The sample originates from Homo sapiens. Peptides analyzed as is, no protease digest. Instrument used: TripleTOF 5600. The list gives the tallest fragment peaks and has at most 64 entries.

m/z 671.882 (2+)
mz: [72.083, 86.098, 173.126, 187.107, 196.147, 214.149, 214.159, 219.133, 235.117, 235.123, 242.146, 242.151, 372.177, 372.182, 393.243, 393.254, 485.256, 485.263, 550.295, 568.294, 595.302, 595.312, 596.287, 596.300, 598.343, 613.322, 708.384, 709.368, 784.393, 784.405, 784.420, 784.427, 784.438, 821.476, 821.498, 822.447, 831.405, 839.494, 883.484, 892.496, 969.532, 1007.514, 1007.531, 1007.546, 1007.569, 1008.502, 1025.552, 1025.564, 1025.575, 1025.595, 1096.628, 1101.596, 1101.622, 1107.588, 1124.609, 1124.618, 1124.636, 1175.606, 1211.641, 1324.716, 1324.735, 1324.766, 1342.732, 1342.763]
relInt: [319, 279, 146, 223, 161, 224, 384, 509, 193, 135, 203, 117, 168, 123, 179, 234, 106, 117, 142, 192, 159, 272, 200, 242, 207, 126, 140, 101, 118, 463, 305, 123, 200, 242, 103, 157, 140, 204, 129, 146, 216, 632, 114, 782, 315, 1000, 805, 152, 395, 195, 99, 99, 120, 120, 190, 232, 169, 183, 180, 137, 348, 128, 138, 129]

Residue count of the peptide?
12 residues in total.

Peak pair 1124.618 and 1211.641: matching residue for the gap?
For a gap of 87.023, the match is serine (S), with residue mass 87.032.

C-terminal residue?
Leucine or isoleucine [L/I].

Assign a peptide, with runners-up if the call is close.
1. QLPHHILADVSL: very high

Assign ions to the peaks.
1025.55 [b9], 1007.55 [b9-18], 219.13 [y2], 214.16 [a2], 72.08 [V immonium], 86.10 [L/I immonium], 595.31 [b5-18], 596.30 [b5-17], 821.48 [b7-18], 1124.62 [b10], 598.34 [internal PHHIL], 839.49 [b7], 1211.64 [b11], 372.18 [internal PHH], 822.45 [b7-17], 708.38 [b6-18], 613.32 [b5], 1107.59 [b10-17], 485.26 [internal LPHH], 242.15 [b2], 709.37 [b6-17], 1101.60 [y10], 1096.63 [a10]

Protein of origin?
Eukaryotic elongation factor 2 kinase (EEF2K, O00418), residues 576 to 587.

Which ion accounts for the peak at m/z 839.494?
Identity of m/z 839.494: b7 - the first 7 residues (QLPHHIL), charge 1+.

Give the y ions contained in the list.
y2 and y10.